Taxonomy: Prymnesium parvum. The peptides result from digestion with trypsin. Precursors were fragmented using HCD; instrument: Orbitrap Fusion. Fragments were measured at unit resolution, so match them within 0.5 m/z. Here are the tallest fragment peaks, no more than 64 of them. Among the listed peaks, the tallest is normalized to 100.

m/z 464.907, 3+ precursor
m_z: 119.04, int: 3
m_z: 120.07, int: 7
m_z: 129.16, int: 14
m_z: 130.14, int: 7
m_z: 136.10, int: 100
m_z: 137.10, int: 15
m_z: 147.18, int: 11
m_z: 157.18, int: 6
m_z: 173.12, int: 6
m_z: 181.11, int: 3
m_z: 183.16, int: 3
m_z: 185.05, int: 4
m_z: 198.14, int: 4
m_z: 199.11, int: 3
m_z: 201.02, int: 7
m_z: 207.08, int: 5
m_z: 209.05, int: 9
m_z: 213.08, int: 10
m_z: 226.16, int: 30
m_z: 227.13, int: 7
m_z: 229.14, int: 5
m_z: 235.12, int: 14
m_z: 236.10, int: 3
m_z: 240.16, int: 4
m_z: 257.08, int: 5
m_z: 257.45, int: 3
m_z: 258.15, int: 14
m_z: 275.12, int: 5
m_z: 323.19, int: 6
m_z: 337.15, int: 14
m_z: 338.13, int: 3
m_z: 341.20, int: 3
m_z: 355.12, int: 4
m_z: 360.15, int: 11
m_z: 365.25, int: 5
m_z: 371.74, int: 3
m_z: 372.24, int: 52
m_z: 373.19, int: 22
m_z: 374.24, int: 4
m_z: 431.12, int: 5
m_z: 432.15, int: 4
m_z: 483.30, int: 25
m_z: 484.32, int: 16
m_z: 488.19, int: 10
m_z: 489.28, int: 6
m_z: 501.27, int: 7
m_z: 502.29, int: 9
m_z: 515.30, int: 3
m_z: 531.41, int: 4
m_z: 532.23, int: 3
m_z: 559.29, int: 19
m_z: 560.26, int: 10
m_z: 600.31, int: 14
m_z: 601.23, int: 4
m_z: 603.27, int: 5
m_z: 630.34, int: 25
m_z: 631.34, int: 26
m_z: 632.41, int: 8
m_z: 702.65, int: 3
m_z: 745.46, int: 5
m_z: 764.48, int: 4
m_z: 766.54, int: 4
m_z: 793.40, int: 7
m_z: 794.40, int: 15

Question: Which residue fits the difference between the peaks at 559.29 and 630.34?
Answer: The spacing comes out at 71.05. That corresponds to alanine (A), residue mass 71.04.

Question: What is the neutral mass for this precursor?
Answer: 1391.699 Da, where the mass equals 3 times (m/z − 1.00728).

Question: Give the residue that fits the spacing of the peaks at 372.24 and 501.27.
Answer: The gap is 129.03, which matches glutamate (E), residue mass 129.04.

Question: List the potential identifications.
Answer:
  KPDFAAYVEPQK | secure, 99%

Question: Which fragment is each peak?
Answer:
imm F 120.07
imm Y 136.10
y1 147.18
a2 198.14
b2-NH3 209.05
b2 226.16
y2-NH3 258.15
y2 275.12
b3-H2O 323.19
b3 341.20
y3 372.24
y4-H2O 483.30
b4 488.19
y4 501.27
b9-H2O++ 502.29
b5 559.29
y5 600.31
y5 M+1 601.23
b6 630.34
b7 793.40

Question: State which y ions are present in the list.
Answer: y1, y2, y3, y4 and y5.